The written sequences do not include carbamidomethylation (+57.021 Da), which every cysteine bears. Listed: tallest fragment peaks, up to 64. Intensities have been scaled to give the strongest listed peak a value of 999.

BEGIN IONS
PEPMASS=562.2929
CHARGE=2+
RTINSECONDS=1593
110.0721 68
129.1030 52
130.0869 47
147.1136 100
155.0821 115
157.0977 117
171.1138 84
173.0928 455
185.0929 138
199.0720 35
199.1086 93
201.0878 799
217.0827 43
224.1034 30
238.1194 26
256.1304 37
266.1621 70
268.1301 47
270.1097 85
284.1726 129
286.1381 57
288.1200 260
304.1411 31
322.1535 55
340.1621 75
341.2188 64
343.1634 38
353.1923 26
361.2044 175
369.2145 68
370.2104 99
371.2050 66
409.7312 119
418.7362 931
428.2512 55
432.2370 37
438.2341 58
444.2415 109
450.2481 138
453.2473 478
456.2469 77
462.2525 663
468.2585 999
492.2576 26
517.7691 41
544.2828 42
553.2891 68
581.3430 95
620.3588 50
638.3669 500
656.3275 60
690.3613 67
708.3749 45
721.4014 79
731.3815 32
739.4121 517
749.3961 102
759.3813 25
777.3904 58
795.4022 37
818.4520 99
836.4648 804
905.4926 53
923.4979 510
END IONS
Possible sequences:
1. AESPTGLPSHK 0.99
Elemental formula: C48H78N14O17
Calculated monoisotopic mass: 1122.5669 Da
Share of listed intensity explained: 89%
Bond coverage: 9 of 10
Protein: Synaptotagmin-like protein 4 (SYTL4, Q96C24)
Organism: Homo sapiens
Precursor neutral mass: 1122.571 Da
Order taken from the database: A1-E2
Fragment ions: 468.2585 (y4), 418.7362 (y8²⁺), 836.4648 (y8), 201.0878 (b2), 462.2525 (y9²⁺), 739.4121 (y7), 923.4979 (y9), 638.3669 (y6), 453.2473 (y9-H2O²⁺), 173.0928 (a2), 288.1200 (b3), 361.2044 (y7-H2O²⁺), 450.2481 (y4-H2O), 185.0929 (SP internal), 284.1726 (y2), 409.7312 (y8-H2O²⁺), 157.0977 (SP-CO internal), 147.1136 (y1), 370.2104 (y7²⁺), 818.4520 (y8-H2O), 581.3430 (y5), 199.1086 (PT internal), 270.1097 (b3-H2O), 171.1138 (GL internal), 721.4014 (y7-H2O), 266.1621 (y2-H2O), 553.2891 (parent-H2O²⁺), 369.2145 (PTGL internal), 110.0721 (imm. H), 371.2050 (y3), 656.3275 (b7), 322.1535 (PSH internal), 905.4926 (y9-H2O), 129.1030 (y1-H2O), 620.3588 (y6-H2O), 130.0869 (y1-NH3), 217.0827 (ES internal), 517.7691 (y10-H2O²⁺), 343.1634 (SPTG internal), 256.1304 (PTG internal), 199.0720 (ES-H2O internal), 304.1411 (PSH-H2O internal), 353.1923 (y3-H2O), 238.1194 (PTG-H2O internal)

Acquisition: The sample analysed here came from Homo sapiens. Dissociation method: HCD.